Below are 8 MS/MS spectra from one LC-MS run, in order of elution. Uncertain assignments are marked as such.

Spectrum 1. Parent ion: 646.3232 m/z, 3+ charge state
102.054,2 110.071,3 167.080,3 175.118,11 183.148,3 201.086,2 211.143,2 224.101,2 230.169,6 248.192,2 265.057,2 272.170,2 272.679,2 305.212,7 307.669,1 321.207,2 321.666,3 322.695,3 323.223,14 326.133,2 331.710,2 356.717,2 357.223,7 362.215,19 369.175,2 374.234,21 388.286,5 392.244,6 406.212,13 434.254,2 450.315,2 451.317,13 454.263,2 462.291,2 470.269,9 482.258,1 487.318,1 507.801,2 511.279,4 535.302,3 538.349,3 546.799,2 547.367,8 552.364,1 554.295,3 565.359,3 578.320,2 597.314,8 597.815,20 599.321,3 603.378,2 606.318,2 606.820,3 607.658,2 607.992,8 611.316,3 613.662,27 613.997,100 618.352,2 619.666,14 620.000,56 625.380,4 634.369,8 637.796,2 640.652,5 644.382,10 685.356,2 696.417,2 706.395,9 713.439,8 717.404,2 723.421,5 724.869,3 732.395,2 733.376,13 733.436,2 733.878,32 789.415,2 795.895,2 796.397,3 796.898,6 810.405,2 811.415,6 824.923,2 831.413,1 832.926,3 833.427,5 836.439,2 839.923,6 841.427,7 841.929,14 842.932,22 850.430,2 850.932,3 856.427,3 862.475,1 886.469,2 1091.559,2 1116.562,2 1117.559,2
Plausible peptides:
1) (+304.21)-S(+79.97)PFNGPTEPRPPTR [high]
Share of listed intensity explained: 25%
Assigned peaks: imm(E) = 102.054 | y1 = 175.118 | tag ion = 305.212 | y6(2+) = 362.215 | y4 = 470.269 | y10(2+) = 554.295 | y11(2+) = 611.316 | prec-H3PO4(3+) = 613.662 | b3-H3PO4 = 618.352 | b10-H3PO4(2+) = 685.356 | y6-NH3 = 706.395 | y6 = 723.421 | y13-NH3(2+) = 724.869 | b4-H3PO4 = 732.395 | y13(2+) = 733.376 | b11-H3PO4(2+) = 733.878 | b5-H3PO4 = 789.415 | b13-H3PO4(2+) = 832.926 | b13-H3PO4(2+)+i = 833.427 | b6-H3PO4 = 886.469 | b8-H3PO4 = 1116.562 | b8-H3PO4+i = 1117.559

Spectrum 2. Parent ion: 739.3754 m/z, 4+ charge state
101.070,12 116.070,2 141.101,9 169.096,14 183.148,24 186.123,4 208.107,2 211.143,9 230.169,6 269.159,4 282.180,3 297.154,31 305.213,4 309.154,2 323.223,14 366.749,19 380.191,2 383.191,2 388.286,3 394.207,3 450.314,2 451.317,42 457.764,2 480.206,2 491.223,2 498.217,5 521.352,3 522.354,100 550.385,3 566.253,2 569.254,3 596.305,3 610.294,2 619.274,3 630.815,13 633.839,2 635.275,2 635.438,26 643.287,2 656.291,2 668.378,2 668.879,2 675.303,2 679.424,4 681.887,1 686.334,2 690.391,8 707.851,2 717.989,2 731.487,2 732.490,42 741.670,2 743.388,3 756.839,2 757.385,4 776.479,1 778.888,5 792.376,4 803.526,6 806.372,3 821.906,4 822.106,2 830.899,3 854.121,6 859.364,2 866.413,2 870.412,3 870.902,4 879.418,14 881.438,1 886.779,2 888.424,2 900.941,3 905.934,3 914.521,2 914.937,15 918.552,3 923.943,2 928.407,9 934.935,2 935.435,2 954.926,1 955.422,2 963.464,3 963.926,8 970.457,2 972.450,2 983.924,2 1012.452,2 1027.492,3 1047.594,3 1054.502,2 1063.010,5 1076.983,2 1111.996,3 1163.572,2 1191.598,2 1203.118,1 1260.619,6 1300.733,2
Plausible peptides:
1) (+304.21)-PAQPPNAGES(+79.97)PHSPGVEDAPIAK(+304.21) [low]
2) (+304.21)-PAQPPNAGESPHS(+79.97)PGVEDAPIAK(+304.21) [very low]
Assigned peaks for the leading candidate: imm(Q) = 101.070 | int. AP-CO = 141.101 | int. AP = 169.096 | int. PI-CO = 183.148 | int. PI = 211.143 | int. API = 282.180 | int. AQP = 297.154 | tag ion = 305.213 | int. PPN = 309.154 | y4(2+) = 366.749 | int. PPNA = 380.191 | int. PGVE = 383.191 | int. AQPP = 394.207 | y1 = 451.317 | int. PGVED = 498.217 | y2 = 522.354 | int. PPNAGE = 566.253 | int. PGVEDA = 569.254 | y3 = 635.438 | y4 = 732.490 | b13-H3PO4(2+) = 778.888 | y5 = 803.526 | y6 = 918.552 | b18-H3PO4(2+) = 1027.492 | y7 = 1047.594 | b19-H3PO4(2+) = 1063.010 | b19(2+) = 1111.996 | y10 = 1300.733

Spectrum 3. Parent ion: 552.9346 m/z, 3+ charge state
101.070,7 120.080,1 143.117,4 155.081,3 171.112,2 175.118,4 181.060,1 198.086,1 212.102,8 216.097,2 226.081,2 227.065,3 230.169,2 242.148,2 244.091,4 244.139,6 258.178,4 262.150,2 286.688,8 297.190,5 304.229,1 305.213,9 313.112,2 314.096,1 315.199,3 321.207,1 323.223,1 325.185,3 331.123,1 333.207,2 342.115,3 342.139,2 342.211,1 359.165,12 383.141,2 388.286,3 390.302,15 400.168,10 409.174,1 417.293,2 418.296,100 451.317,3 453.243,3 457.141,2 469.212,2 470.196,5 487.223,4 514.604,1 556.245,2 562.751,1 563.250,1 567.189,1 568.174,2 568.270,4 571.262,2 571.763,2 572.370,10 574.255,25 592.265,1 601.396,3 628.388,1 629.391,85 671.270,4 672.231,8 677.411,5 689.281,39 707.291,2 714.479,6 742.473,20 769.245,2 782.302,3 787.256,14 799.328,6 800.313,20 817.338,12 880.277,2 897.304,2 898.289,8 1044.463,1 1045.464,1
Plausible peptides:
1) (+304.21)-IPGGLQDSQDS(+79.97)R [very high]
Share of listed intensity explained: 79%
Assigned peaks: imm(Q) = 101.070 | int. GL-CO = 143.117 | int. PG = 155.081 | int. GL = 171.112 | y1 = 175.118 | int. SQ-H2O = 198.086 | int. PGG = 212.102 | int. SQ = 216.097 | int. LQ = 242.148 | int. QD = 244.091 | y2-H3PO4 = 244.139 | tag ion = 305.213 | int. QDS-H2O = 313.112 | int. PGGL = 325.185 | int. QDS = 331.123 | y2 = 342.115 | y3-H3PO4 = 359.165 | a1 = 390.302 | y7-H3PO4(2+) = 409.174 | b1 = 418.296 | int. PGGLQ = 453.243 | y3 = 457.141 | y4-H3PO4 = 487.223 | y4-H2O = 567.189 | y4-NH3 = 568.174 | int. PGGLQD = 568.270 | y11-H3PO4(2+) = 571.262 | y11-H3PO4(2+)+i = 571.763 | b3 = 572.370 | y5-H3PO4 = 574.255 | a4 = 601.396 | b4 = 629.391 | y5 = 672.231 | y6-H3PO4 = 689.281 | a5 = 714.479 | b5 = 742.473 | y6-H2O = 769.245 | y6 = 787.256 | y7-H3PO4 = 817.338 | y7-H2O = 897.304 | y7-NH3 = 898.289 | y10-H3PO4 = 1044.463 | y10-H3PO4+i = 1045.464

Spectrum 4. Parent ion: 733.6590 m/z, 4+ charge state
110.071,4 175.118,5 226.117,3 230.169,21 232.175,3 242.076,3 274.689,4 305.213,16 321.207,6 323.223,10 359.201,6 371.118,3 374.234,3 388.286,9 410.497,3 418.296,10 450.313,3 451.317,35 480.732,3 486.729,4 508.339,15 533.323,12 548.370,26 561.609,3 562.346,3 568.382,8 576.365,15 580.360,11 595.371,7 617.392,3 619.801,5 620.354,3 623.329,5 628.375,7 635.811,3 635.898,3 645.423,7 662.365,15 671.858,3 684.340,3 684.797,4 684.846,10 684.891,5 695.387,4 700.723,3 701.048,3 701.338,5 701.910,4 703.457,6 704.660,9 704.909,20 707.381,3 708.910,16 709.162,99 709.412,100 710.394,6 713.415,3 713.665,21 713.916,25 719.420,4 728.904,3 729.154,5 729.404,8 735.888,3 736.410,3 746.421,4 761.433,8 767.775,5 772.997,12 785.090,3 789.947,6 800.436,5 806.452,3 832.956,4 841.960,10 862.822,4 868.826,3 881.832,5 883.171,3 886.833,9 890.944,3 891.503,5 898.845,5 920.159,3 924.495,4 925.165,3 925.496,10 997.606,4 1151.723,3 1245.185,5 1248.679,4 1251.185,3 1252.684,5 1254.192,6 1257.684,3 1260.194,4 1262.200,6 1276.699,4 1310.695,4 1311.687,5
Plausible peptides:
1) (+304.21)-IDSVK(+304.21)PSSSS(+79.97)QK(+304.21)DEK(+304.21) [very low]
2) (+304.21)-IDSVK(+304.21)PS(+79.97)SSSQK(+304.21)DEK(+304.21) [very low]
3) (+304.21)-IDSVK(+304.21)PSS(+79.97)SSQK(+304.21)DEK(+304.21) [very low]
4) (+304.21)-IDSVK(+304.21)PSSS(+79.97)SQK(+304.21)DEK(+304.21) [very low]
Assigned peaks for the leading candidate: tag ion = 305.213 | b1 = 418.296 | y1 = 451.317 | b2 = 533.323 | y2-H2O = 562.346 | b5(2+) = 576.365 | y2 = 580.360 | int. K(+304.21)PS = 617.392 | b3 = 620.354 | y5(2+) = 628.375 | y3 = 695.387 | prec-H3PO4(4+) = 709.162 | prec-H3PO4(4+)+i = 709.412 | b4 = 719.420 | prec-H2O(4+) = 729.154 | prec-NH3(4+) = 729.404 | b12(3+) = 746.421 | b10-H3PO4(2+) = 789.947 | y13(3+) = 800.436 | y10-H3PO4(2+) = 841.960 | y10(2+) = 890.944 | b5 = 1151.723

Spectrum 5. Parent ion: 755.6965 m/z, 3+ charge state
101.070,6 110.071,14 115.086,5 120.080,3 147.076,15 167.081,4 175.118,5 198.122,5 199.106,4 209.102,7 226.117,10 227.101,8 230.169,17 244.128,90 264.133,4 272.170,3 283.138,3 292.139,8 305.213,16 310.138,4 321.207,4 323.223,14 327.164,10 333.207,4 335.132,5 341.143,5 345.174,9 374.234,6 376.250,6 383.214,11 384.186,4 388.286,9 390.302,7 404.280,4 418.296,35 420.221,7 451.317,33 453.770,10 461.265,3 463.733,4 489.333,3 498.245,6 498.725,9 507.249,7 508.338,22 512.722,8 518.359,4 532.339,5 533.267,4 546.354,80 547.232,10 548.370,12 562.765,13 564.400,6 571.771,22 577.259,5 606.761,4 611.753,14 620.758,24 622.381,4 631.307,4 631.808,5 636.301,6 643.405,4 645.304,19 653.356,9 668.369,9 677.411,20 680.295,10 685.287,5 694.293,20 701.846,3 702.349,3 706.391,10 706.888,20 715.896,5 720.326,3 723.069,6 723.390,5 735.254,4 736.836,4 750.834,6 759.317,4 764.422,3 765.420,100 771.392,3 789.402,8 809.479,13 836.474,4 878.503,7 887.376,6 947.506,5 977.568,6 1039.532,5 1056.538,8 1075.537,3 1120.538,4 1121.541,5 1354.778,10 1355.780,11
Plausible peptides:
1) (+304.21)-S(+79.97)SAEQHSEFIPC(+57.02)GK(+304.21) [moderate]
2) (+304.21)-SS(+79.97)AEQHSEFIPC(+57.02)GK(+304.21) [very low]
Assigned peaks for the leading candidate: imm(Q) = 101.070 | imm(H) = 110.071 | imm(F) = 120.080 | tag ion = 305.213 | y4(2+) = 383.214 | y1 = 451.317 | b2-H3PO4 = 461.265 | b6-H3PO4(2+) = 463.733 | b7-H3PO4(2+) = 507.249 | y2 = 508.338 | b6(2+) = 512.722 | b7-H2O(2+) = 547.232 | b8-H3PO4(2+) = 571.771 | b8-H2O(2+) = 611.753 | b8(2+) = 620.758 | b9-H3PO4(2+) = 645.304 | y3 = 668.369 | b9-H2O(2+) = 685.287 | b9(2+) = 694.293 | b10-H3PO4(2+) = 701.846 | b10-H3PO4(2+)+i = 702.349 | b10(2+) = 750.834 | b4 = 759.317 | y4 = 765.420 | b5-H3PO4 = 789.402 | y5 = 878.503 | b5 = 887.376

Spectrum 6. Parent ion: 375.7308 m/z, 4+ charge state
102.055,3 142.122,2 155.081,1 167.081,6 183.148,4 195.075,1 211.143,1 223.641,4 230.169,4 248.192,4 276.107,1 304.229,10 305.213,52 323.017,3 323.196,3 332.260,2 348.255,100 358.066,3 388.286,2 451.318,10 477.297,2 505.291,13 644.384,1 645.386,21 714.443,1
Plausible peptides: not identified

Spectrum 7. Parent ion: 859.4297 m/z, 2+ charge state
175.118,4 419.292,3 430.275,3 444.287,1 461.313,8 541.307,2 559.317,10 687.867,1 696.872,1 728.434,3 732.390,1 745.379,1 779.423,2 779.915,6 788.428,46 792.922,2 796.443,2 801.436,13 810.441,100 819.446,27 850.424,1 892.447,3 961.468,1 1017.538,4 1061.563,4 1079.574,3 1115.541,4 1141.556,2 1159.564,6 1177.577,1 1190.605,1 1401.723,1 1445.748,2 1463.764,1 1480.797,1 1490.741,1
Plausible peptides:
1) (+304.21)-RPTS(+79.97)FADELAAR [high]
2) (+304.21)-RPT(+79.97)SFADELAAR [very low]
Share of listed intensity explained: 54%
Assigned peaks for the leading candidate: y1 = 175.118 | y4 = 430.275 | b1 = 461.313 | y5-H2O = 541.307 | y5 = 559.317 | b10-H3PO4(2+) = 687.867 | b4-H3PO4 = 728.434 | y7 = 745.379 | prec-H3PO4(2+) = 810.441 | prec-H2O(2+) = 850.424 | y8 = 892.447 | y9-H3PO4 = 961.468 | b7-H3PO4 = 1061.563 | y11-H3PO4 = 1159.564 | b8-H3PO4 = 1190.605

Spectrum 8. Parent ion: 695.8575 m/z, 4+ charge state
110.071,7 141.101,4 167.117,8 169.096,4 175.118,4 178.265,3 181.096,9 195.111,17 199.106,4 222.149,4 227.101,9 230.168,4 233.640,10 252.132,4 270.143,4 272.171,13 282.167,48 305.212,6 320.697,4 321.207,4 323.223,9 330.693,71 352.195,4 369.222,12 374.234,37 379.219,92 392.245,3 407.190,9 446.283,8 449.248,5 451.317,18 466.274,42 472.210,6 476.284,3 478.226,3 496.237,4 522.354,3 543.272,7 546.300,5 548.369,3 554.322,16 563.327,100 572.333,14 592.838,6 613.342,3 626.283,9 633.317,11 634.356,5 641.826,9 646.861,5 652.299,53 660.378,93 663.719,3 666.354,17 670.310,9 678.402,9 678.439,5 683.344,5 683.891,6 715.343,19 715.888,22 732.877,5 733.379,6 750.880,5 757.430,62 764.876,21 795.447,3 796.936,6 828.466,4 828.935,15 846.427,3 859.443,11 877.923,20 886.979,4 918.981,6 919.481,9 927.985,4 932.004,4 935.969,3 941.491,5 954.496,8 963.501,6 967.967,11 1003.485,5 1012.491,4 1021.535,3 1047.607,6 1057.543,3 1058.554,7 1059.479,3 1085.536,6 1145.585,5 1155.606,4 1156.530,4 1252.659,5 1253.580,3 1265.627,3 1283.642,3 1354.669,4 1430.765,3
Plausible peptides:
1) (+304.21)-S(+79.97)PTPPPALHM(+15.99)VPEPTAPPPPPPR [very high]
Share of listed intensity explained: 75%
Assigned peaks: imm(H) = 110.071 | int. PA-CO = 141.101 | int. PP-CO = 167.117 | int. PA = 169.096 | y1 = 175.118 | int. PT-H2O = 181.096 | int. PP = 195.111 | int. PT = 199.106 | int. PE = 227.101 | y4(2+) = 233.640 | int. PTA-H2O = 252.132 | int. PTA = 270.143 | y2 = 272.171 | y5(2+) = 282.167 | tag ion = 305.212 | y6(2+) = 330.693 | y3-NH3 = 352.195 | y3 = 369.222 | y7(2+) = 379.219 | y4-NH3 = 449.248 | y4 = 466.274 | b1 = 472.210 | int. PPPAL = 476.284 | int. PEPTA = 496.237 | y5-NH3 = 546.300 | y5 = 563.327 | b3-H3PO4 = 572.333 | b9-H3PO4(2+) = 592.838 | int. PPPALH = 613.342 | b9(2+) = 641.826 | b3-H2O = 652.299 | y6 = 660.378 | b10-H3PO4(2+) = 666.354 | b3 = 670.310 | b10(2+) = 715.343 | b11-H3PO4(2+) = 715.888 | y7 = 757.430 | b11(2+) = 764.876 | y8 = 828.466 | b13-H3PO4(2+) = 828.935 | b13(2+) = 877.923 | b15-H3PO4(2+) = 927.985 | b16-H3PO4(2+) = 963.501 | b15-H2O(2+) = 967.967 | b16-H2O(2+) = 1003.485 | b16(2+) = 1012.491 | b8-H3PO4 = 1047.607 | b8 = 1145.585 | y11 = 1155.606 | y12 = 1252.659 | b11-H3PO4 = 1430.765

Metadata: For digestion, trypsin was used. Ions fragmented via HCD.